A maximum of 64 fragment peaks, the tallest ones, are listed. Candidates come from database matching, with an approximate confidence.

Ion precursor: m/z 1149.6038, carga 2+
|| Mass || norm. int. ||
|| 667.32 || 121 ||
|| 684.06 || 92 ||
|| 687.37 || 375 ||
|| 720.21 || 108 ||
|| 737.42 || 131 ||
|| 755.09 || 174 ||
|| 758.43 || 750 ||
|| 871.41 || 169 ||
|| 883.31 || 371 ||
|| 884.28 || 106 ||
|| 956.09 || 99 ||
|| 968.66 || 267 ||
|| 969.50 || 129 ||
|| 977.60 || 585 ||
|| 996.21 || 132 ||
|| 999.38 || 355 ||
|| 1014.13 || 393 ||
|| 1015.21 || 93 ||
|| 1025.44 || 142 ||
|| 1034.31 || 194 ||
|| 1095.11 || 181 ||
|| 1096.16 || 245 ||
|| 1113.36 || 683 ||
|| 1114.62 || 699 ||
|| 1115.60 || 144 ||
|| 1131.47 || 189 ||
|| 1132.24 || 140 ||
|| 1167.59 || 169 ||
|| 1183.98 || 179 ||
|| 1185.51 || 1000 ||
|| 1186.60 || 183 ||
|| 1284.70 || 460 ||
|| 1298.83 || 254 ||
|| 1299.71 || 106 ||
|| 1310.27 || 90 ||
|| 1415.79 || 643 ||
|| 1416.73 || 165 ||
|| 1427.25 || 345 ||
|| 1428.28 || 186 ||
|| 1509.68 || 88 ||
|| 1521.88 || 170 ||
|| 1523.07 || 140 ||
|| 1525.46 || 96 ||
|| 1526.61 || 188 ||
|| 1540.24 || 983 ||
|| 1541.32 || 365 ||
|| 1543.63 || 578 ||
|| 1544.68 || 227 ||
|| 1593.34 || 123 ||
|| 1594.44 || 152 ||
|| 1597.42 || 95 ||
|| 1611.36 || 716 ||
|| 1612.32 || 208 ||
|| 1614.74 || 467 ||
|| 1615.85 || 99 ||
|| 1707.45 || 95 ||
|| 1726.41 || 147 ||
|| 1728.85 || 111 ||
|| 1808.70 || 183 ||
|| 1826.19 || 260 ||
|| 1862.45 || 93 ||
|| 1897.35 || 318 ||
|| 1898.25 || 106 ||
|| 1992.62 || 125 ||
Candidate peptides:
1) TENPELAQMVADQIANTALLR (confidence 0.90)
Elemental formula: C97H164N28O34S
Precursor mass error: +10.7 ppm
Backbone bonds with an ion: 12 of 20
Protein match: Chaperone protein HtpG (htpG, B2UP42)
Residues: 569-589
Observed mass: 2297.193 Da
Order not shown by the fragments: T1-E2, P4-L6, N16-R21
Explained peaks: 1185.51 is y11, 758.43 is y7, 1114.62 is y10, 1113.36 is b10, 1415.79 is y13, 977.60 is y18^2, 1543.63 is y14, 1614.74 is y15, 1284.70 is y12, 1014.13 is b9, 687.37 is y6, 883.31 is b8, 999.38 is y9, 1544.68 is y14 isotope, 1034.31 is y19^2, 1526.61 is y14-NH3, 1808.70 is b17-H2O, 1186.60 is y11 isotope, 755.09 is b7, 871.41 is y8, 1167.59 is y11-H2O or b11-NH3, 1416.73 is y13 isotope, 1115.60 is y10 isotope, 996.21 is b9-H2O, 667.32 is b6-NH3, 884.28 is b8 isotope, 1615.85 is y15 isotope, 1015.21 is b9 isotope, 684.06 is b6

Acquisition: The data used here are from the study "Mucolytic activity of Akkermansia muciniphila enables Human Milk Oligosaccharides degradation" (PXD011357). The specimen is from Akkermansia muciniphila ATCC BAA-835. Conditions of this sample: strain: Muc T (ATCC BAA-835); material: cells; genotype: wild type; medium: basal medium with 0.5% purified mucin; time: 15 h. The digesting enzyme was trypsin. Instrument: LTQ Orbitrap, CID. The fragment scans are low resolution (about ±0.5 m/z).